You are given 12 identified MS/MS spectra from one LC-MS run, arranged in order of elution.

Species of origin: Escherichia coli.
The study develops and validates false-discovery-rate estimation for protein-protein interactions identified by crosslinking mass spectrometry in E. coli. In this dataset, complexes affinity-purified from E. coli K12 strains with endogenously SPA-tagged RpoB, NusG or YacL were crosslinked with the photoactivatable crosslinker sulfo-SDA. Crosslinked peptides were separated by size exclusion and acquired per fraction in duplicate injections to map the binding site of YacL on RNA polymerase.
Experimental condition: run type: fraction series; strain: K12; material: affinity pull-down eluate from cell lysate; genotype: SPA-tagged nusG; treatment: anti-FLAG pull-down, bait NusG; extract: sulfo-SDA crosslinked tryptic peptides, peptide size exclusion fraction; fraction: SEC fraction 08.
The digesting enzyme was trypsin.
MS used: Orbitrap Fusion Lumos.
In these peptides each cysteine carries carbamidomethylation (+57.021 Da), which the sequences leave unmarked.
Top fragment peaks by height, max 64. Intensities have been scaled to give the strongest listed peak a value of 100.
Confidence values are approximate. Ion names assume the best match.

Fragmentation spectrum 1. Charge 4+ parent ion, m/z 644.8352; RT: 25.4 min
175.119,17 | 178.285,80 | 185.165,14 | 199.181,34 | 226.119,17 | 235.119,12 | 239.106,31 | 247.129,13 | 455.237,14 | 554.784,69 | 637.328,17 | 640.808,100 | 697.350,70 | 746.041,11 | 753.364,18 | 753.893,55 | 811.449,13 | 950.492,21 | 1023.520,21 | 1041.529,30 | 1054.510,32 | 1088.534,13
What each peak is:
640.808	y12 2+
697.350	y13 2+
554.784	y10 2+
753.893	y14 2+
199.181	a2
1054.510	y19 2+
175.119	y1
226.119	int(QP)
455.237	y8 2+
811.449	b7
235.119	int(PH)
746.041	y20 3+
Putative peptide: ILNKPMNMQLLGDAQPHTGGERR
Conf.: 90%
Modified residues: none | Formula: C108H182N36O33S2 | Precursor error: +0.2 ppm

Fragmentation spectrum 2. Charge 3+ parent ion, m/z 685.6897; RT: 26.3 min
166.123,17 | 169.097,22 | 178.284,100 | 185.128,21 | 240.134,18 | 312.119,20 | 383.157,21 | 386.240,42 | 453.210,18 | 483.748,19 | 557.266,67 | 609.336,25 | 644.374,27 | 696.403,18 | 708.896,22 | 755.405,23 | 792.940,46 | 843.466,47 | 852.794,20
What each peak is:
557.266	b9 2+
843.466	y8
644.374	y6
609.336	b5
755.405	y7-NH3
483.748	b8 2+
Putative peptide: KIETHLEDM(ox)VAQANAQLK
Conf.: 90%
Modified residues: oxidation on M9 | Formula: C87H147N25O30S | Precursor error: +0.3 ppm

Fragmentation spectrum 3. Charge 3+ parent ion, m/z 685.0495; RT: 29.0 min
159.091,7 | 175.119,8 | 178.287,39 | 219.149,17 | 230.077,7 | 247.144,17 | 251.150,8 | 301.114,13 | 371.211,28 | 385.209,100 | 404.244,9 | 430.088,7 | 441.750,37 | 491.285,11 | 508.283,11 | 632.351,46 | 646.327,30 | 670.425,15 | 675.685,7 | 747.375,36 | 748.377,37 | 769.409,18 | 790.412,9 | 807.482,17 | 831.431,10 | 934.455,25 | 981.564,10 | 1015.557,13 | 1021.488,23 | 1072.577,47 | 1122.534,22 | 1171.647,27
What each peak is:
385.209	b7 2+
1072.577	y9
632.351	b6
441.750	b8 2+
1171.647	y10
769.409	b7
1015.557	y8
491.285	b9 2+
508.283	y8 2+
831.431	b15-H2O 2+
981.564	b9
251.150	int(HL)
159.091	imm W
Putative peptide: RTVAGFHLVGPWEQTVKK
Conf.: 90%
Modified residues: none | Formula: C95H149N27O24 | Precursor error: -0.1 ppm

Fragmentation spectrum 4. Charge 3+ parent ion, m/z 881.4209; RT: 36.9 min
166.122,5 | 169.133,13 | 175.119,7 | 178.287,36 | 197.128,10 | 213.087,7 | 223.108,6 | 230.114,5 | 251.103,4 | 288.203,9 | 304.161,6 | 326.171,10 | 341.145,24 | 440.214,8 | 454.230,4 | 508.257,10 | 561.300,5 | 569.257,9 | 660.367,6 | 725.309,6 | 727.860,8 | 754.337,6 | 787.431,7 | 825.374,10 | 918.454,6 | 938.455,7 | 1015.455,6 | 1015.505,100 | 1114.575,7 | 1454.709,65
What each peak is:
1015.505	y8
1454.709	y12
341.145	int(PDQ)
169.133	int(PV-CO)
197.128	int(PV)
508.257	y8 2+
326.171	int(PVE)
569.257	int(PVEGAD)
440.214	int(PDQV)
727.860	y12 2+
175.119	y1
1114.575	y9
213.087	int(PD)
918.454	y7
223.108	a2
660.367	y5
304.161	y2
561.300	y4
251.103	b2
454.230	int(LPDQ)
Putative peptide: YSPVEGADANALPDQVPEEVKEER
Conf.: 90%
Modified residues: none | Formula: C113H176N30O43 | Precursor error: -3.7 ppm

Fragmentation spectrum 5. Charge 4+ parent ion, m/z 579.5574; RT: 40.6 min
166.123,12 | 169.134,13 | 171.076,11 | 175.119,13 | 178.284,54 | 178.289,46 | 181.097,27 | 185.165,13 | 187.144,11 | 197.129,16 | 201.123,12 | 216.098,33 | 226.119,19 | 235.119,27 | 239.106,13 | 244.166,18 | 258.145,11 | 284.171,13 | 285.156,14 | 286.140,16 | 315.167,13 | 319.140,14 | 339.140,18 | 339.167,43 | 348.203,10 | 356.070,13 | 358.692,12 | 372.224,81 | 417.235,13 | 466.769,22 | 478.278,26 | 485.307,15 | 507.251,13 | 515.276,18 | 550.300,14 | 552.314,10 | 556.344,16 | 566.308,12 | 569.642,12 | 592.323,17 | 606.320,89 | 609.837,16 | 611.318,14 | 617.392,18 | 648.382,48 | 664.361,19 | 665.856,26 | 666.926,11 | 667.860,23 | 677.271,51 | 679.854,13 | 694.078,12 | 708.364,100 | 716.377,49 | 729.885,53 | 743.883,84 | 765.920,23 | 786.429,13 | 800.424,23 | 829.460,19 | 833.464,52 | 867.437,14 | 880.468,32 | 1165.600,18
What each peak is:
708.364	b14 2+
606.320	b12 2+
743.883	b15 2+
372.224	y3
716.377	y6
800.424	b16 2+
829.460	y7
556.344	y5
485.307	y4
319.140	int(GGFG)
285.156	int(GGLG)
679.854	b13 2+
358.692	y6 2+
258.145	y2-NH3
Putative peptide: TRRPEVMGGLGGFGALCALPQK
Conf.: 90%
Modified residues: only the fixed ones | Formula: C100H167N31O28S2 | Precursor error: -1.4 ppm

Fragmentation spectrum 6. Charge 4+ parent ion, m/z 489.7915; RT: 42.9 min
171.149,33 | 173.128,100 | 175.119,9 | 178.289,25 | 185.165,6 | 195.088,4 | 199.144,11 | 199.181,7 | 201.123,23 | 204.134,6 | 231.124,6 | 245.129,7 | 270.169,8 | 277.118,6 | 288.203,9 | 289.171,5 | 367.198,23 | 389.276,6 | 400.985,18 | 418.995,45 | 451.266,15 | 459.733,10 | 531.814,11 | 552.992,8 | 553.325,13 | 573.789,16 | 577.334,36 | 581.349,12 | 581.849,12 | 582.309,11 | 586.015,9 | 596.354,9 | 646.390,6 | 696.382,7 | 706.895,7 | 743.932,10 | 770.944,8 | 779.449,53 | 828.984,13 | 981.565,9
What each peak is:
173.128	a2
779.449	y13 2+
577.334	y5
171.149	int(VV-CO)
201.123	b2
367.198	y3
828.984	y14 2+
553.325	y14 3+ M+1
199.144	int(VV)
743.932	y12 2+
586.015	y15 3+
552.992	y14 3+
204.134	y2
289.171	y5 2+
Putative peptide: SIVVAIERFVKHPIYGK
Conf.: 90%
Modified residues: none | Formula: C93H150N24O22 | Precursor error: +0.6 ppm

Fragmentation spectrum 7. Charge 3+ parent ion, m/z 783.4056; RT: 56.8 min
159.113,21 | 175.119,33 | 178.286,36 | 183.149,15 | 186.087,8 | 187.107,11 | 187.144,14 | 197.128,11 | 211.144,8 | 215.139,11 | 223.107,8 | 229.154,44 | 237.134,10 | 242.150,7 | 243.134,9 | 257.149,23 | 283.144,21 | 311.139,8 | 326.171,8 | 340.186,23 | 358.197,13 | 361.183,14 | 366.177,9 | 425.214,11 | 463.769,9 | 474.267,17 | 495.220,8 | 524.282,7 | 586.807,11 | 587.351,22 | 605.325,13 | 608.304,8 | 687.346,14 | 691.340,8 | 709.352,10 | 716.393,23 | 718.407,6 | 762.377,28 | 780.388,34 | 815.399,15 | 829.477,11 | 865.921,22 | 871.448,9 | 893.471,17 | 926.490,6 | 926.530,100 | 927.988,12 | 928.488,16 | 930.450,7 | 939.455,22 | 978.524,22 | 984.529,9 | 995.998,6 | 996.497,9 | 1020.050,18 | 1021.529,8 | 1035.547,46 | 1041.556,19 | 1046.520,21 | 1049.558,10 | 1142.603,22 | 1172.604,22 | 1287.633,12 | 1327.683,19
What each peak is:
926.530	y8
780.388	b7
175.119	y1
762.377	b7-H2O
716.393	y6
340.186	int(PLE)
1142.603	y10
587.351	y5
1327.683	y12
1041.556	y9
893.471	b8
474.267	y4
361.183	y3
829.477	y7
237.134	b2
709.352	b6
463.769	y8 2+
366.177	b3
326.171	int(DPL)
608.304	b5
691.340	b6-H2O
495.220	b4
1021.529	b9
Putative peptide: VHEELTALQGQTDPLEIIADR
Conf.: 99%
Modified residues: none | Formula: C101H166N28O36 | Precursor error: -3.0 ppm

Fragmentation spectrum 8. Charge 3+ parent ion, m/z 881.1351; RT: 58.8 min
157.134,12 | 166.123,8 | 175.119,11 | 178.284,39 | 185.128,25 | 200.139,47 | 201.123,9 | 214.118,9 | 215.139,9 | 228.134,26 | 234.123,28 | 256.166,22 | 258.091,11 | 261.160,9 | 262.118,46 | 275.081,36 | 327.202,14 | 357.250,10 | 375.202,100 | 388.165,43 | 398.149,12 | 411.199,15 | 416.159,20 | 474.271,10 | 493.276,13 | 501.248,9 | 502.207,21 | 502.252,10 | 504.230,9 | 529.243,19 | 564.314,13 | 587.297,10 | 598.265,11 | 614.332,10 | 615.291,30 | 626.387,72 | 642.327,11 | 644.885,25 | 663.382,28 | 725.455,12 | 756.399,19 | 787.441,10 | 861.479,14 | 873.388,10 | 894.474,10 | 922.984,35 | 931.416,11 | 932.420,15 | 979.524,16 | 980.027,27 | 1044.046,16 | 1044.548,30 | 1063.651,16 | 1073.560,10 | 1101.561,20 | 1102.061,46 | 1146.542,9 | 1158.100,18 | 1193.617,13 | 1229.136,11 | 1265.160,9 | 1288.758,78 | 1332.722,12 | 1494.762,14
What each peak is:
1102.061	y20 2+ M+1
922.984	y17 2+
1044.548	y19 2+ M+1
980.027	y18 2+ M+1
185.128	b2
256.166	b3
1101.561	y20 2+
756.399	y14 2+
1158.100	y21 2+
979.524	y18 2+
1044.046	y19 2+
327.202	b4
1494.762	y14-NH3
861.479	y8
1193.617	y22 2+
157.134	a2
175.119	y1
1229.136	y23 2+
894.474	y16 2+
1073.560	y10
214.118	int(AAA)
Putative peptide: IAAALDELGYIPNRAPDILSNATSR
Conf.: 99%
Modified residues: none | Formula: C115H189N33O38 | Precursor error: -1.4 ppm

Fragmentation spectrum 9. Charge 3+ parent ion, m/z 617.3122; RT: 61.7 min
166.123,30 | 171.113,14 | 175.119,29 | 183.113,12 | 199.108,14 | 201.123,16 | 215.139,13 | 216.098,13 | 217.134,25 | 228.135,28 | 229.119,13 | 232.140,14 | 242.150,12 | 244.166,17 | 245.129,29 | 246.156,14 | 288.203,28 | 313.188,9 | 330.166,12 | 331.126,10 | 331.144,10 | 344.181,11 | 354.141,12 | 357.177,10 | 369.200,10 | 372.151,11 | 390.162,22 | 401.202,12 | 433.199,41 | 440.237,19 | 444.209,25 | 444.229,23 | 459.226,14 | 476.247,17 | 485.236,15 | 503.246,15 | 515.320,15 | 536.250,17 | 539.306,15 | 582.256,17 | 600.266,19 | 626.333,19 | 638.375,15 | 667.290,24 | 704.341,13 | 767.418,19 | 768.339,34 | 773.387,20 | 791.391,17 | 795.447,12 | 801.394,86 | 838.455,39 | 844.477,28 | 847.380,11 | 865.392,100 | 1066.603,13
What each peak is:
865.392	y7
801.394	y7-CH4SO
433.199	y7 2+
768.339	y6
175.119	y1
667.290	y5
444.229	b4
773.387	b7
626.333	b6-H2O
536.250	y4
704.341	y6-CH4SO
330.166	int(VTE)
401.202	y7-CH4SO 2+
344.181	int(TEL)
847.380	y7-H2O
331.144	b3
313.188	int(AQL)
Putative peptide: MAQLVTELVPTMDM(ox)VR
Conf.: 98%
Modified residues: oxidation on M14 | Formula: C78H136N20O25S3 | Precursor error: +0.0 ppm

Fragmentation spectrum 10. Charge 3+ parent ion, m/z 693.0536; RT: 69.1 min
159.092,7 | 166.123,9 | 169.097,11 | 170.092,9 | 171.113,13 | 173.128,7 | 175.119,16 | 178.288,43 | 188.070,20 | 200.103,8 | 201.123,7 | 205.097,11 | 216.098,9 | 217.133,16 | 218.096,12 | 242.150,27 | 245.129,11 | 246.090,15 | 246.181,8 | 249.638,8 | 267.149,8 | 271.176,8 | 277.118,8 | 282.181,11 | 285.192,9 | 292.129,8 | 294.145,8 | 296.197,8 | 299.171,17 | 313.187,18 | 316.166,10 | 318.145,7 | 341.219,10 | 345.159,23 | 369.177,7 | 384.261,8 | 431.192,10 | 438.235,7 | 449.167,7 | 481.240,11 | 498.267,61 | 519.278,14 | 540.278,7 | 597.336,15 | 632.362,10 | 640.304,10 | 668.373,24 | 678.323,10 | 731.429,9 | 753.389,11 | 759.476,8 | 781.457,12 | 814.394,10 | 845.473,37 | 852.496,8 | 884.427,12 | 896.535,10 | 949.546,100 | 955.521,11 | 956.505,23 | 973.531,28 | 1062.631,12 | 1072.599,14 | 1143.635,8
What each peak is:
949.546	y9
498.267	y4
242.150	int(VAA)
668.373	y6
345.159	b3
299.171	y5 2+
175.119	y1
246.090	b2
597.336	y5
171.113	int(VA)
884.427	b10-H2O
218.096	a2
1062.631	y10
781.457	y7
481.240	y4-NH3
169.097	int(PA)
282.181	int(LPA)
216.098	int(AGS)
200.103	int(AAG)
249.638	y4 2+
852.496	y8
Putative peptide: NMVAAGSGITLLPALAVPPER
Conf.: 99%
Modified residues: none | Formula: C92H157N25O27S | Precursor error: -0.6 ppm

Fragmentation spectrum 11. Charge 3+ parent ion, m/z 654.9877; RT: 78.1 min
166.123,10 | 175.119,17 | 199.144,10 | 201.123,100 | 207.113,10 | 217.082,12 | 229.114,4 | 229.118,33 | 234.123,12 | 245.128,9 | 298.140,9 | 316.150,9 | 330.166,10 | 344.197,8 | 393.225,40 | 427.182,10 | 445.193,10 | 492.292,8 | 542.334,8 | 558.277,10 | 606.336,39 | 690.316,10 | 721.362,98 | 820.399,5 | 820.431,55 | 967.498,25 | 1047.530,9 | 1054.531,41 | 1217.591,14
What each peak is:
201.123	a2
721.362	y6
820.431	y7
1054.531	y9
393.225	y3
606.336	y5
229.118	b2
967.498	y8
175.119	y1
1217.591	y10
217.082	int(SE)
558.277	b5
427.182	b4-H2O
330.166	int(LSE)
445.193	b4
316.150	b3
298.140	b3-H2O
492.292	y4
Putative peptide: DLSELSTYSFVDNVAFR
Conf.: 99%
Modified residues: none | Formula: C88H131N21O30 | Precursor error: +2.1 ppm

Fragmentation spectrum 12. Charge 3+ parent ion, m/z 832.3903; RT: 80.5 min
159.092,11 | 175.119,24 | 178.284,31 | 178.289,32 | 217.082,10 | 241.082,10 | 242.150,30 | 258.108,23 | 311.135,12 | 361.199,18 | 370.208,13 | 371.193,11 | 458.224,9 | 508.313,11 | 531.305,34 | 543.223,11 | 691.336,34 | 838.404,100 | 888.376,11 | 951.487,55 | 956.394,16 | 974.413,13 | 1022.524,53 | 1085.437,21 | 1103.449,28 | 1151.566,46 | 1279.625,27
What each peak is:
838.404	y6
951.487	y7
1022.524	y8
1151.566	y9
531.305	y4
691.336	y5
242.150	b2
1103.449	b10
1279.625	y10
175.119	y1
258.108	int(QE)
1085.437	b10-H2O
361.199	y2
956.394	b9-H2O
370.208	b3
974.413	b9
371.193	int(EIQ)
159.092	imm W
217.082	int(SE)
458.224	int(SEIQ)
Putative peptide: IQQADDSESEIQEAIFCGLWR
Conf.: 99%
Modified residues: only the fixed ones | Formula: C107H163N29O38S | Precursor error: +2.2 ppm